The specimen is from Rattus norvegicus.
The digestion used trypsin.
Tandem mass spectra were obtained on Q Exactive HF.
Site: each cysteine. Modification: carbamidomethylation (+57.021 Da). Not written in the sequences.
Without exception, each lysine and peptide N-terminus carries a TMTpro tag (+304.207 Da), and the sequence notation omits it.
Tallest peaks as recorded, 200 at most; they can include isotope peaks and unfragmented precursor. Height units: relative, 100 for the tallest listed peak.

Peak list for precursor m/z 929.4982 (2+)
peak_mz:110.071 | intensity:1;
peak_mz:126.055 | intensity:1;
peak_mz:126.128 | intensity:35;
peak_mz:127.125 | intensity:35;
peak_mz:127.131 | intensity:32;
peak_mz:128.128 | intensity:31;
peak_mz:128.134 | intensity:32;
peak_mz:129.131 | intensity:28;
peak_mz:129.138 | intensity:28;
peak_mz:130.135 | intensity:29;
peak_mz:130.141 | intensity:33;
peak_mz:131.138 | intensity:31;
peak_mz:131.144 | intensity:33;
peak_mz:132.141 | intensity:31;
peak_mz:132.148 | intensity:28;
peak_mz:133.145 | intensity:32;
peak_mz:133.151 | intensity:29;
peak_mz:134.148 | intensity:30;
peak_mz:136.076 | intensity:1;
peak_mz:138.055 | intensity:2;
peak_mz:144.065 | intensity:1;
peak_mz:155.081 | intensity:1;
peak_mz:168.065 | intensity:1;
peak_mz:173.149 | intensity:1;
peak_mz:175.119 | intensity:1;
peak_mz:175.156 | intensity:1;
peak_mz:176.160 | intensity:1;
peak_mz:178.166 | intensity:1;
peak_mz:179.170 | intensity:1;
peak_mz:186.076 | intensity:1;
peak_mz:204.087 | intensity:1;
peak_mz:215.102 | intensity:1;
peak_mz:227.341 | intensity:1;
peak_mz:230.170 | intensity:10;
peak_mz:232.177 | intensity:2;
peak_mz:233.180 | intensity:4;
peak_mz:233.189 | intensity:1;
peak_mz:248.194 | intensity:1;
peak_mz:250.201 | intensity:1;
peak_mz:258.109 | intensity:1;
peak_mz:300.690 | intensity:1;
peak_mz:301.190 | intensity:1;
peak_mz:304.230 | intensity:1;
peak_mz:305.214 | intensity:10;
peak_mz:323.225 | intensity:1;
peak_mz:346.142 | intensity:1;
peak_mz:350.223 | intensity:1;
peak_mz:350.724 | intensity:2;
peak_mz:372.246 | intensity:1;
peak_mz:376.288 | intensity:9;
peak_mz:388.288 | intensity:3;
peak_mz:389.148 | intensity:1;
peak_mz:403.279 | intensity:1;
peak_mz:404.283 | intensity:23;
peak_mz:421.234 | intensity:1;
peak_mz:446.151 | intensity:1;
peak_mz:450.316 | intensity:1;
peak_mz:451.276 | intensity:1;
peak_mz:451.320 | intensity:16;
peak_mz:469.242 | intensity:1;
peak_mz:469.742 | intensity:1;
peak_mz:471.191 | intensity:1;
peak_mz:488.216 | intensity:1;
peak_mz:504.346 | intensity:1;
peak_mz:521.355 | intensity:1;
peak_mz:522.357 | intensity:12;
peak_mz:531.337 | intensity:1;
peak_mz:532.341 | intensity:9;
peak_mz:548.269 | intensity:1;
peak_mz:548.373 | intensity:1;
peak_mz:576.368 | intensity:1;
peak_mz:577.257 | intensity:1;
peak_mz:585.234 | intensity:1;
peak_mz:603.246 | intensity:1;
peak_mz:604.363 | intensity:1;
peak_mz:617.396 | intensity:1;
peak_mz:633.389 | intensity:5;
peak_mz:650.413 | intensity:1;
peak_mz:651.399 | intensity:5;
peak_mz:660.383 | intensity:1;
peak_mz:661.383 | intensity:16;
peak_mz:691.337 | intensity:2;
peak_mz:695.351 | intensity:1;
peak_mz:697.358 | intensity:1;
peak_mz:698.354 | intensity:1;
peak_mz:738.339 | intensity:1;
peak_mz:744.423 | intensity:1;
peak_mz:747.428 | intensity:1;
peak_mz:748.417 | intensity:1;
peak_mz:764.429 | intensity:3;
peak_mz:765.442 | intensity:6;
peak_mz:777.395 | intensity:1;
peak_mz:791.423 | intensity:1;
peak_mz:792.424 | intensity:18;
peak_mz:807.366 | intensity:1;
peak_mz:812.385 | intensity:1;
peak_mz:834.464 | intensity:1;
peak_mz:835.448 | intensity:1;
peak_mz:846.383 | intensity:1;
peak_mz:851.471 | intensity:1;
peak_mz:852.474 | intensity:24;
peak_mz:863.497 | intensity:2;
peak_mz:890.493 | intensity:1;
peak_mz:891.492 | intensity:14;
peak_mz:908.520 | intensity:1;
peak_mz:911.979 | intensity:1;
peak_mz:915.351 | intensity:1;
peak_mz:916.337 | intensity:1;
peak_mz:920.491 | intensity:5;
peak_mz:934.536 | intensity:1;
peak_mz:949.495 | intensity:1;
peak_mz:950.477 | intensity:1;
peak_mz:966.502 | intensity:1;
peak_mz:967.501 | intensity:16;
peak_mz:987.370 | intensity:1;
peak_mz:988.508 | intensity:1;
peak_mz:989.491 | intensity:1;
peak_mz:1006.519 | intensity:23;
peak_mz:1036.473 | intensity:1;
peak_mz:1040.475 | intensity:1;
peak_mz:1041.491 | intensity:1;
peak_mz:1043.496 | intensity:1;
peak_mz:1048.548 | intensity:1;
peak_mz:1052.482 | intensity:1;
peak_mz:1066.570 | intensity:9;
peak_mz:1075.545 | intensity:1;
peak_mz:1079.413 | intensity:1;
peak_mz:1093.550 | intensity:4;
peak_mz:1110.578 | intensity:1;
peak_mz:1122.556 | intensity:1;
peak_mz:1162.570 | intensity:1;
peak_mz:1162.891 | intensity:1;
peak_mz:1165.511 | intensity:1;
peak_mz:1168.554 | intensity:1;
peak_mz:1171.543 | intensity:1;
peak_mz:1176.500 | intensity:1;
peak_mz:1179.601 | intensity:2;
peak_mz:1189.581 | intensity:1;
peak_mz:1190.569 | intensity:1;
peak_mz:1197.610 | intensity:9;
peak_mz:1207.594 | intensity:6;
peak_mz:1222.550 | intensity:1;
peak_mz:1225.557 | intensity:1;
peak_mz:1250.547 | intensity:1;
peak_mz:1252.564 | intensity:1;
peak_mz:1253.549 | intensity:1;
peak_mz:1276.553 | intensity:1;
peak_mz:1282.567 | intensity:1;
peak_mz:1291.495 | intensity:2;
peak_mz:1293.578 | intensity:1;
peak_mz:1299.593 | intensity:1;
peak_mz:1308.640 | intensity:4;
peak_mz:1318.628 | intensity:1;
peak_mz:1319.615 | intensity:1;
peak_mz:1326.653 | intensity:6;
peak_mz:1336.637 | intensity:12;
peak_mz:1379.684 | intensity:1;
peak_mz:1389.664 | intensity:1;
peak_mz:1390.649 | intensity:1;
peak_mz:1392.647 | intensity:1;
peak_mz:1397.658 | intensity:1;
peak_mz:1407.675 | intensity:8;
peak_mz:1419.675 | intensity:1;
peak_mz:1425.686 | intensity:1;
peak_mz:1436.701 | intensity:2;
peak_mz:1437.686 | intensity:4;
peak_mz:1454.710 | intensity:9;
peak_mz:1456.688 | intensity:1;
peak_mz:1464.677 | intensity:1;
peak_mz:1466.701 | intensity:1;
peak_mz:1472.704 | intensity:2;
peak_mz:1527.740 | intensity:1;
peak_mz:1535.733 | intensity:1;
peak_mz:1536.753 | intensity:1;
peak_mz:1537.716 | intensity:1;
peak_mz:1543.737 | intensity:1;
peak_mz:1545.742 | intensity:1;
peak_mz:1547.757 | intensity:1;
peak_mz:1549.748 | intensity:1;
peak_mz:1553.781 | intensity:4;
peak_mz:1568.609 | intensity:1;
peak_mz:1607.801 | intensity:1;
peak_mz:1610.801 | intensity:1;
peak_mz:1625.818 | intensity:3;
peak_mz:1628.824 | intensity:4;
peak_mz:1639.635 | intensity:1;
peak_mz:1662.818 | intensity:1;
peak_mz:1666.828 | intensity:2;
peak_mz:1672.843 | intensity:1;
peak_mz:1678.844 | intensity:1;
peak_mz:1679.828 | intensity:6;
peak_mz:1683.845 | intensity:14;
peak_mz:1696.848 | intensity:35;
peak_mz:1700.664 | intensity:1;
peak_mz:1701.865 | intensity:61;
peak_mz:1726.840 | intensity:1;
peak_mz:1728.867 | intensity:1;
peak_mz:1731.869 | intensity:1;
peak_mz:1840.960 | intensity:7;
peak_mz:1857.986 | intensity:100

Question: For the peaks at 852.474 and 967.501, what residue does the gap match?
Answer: A gap of 115.027 fits aspartate (D), residue mass 115.027.

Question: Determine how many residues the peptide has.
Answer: 11 residues.

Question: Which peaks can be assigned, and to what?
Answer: 451.320 y_1+, 522.357 y_2+, 651.399 y_3+, 765.442 y_4+, 852.474 y_5+, 967.501 y_6+, 1066.570 y_7+, 1197.610 y_8+, 1326.653 y_9+, 1454.710 y_10+, 404.283 b_1+, 532.341 b_2+, 661.383 b_3+, 792.424 b_4+, 891.492 b_5+, 1006.519 b_6+, 1093.550 b_7+, 1207.594 b_8+, 1336.637 b_9+, 1407.675 b_10+, 747.428 y_4-H2O+, 748.417 y_4-NH3+, 834.464 y_5-H2O+, 835.448 y_5-NH3+, 949.495 y_6-H2O+, 950.477 y_6-NH3+, 1179.601 y_8-H2O+, 1308.640 y_9-H2O+, 1436.701 y_10-H2O+, 1437.686 y_10-NH3+, 988.508 b_6-H2O+, 989.491 b_6-NH3+, 1075.545 b_7-H2O+, 1189.581 b_8-H2O+, 1190.569 b_8-NH3+, 1318.628 b_9-H2O+, 1319.615 b_9-NH3+, 1389.664 b_10-H2O+, 1390.649 b_10-NH3+, 376.288 a_1+, 504.346 a_2+, 633.389 a_3+, 764.429 a_4+, 863.497 a_5+, 1379.684 a_10+, 920.491 prec-H2O++, 1857.986 prec+, 215.102 int. VD, 258.109 int. QE, 346.142 int. MVD, 389.148 int. QEM, 446.151 int. DSNE, 488.216 int. QEMV, 305.214 whole tag, 126.128 tag reporter, 127.125 tag reporter, 127.131 tag reporter, 128.128 tag reporter, 128.134 tag reporter, 129.131 tag reporter, 129.138 tag reporter, 130.135 tag reporter, 130.141 tag reporter, 131.138 tag reporter, 131.144 tag reporter, 132.141 tag reporter, 132.148 tag reporter, 133.145 tag reporter, 133.151 tag reporter, 134.148 tag reporter

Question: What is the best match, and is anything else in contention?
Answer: VQEMVDSNEAK [near certain, 99%]

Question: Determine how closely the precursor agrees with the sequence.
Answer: The error is +1.0 ppm, given a calculated m/z of 929.4972.

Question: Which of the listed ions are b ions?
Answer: b1, b2, b3, b4, b5, b6, b7, b8, b9 and b10.

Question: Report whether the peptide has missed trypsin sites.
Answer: There are none.

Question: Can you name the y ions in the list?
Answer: y1, y2, y3, y4, y5, y6, y7, y8, y9 and y10.